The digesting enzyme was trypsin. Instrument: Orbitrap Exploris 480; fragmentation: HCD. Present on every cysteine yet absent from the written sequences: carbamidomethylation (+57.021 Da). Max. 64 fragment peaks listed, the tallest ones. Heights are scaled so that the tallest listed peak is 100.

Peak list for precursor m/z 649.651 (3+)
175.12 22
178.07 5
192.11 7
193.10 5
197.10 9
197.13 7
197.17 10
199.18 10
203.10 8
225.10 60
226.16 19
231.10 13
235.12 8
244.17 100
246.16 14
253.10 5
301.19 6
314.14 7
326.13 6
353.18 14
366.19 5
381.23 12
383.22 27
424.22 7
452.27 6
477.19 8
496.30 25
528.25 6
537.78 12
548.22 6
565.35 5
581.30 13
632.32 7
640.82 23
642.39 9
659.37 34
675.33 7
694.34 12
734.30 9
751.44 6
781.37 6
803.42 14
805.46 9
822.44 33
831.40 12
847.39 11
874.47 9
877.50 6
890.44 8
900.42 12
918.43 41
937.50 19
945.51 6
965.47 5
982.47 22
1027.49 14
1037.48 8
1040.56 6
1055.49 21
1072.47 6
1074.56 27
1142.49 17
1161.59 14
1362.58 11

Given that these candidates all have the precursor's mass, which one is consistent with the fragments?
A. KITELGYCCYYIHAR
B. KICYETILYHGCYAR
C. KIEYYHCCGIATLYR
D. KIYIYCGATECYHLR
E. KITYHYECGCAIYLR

Pick A, KITELGYCCYYIHAR. How many b and y ions match? 11 for A, 3 for B, 1 for C, 1 for D and 1 for E.

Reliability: 99%
Explained peaks: y1 (175.12), y3^2 (192.11), y2 (246.16), y3-NH3 (366.19), y3 (383.22), y4 (496.30), b6 (642.39), y5 (659.37), b7 (805.46), y7 (982.47), y8 (1142.49), y10 (1362.58)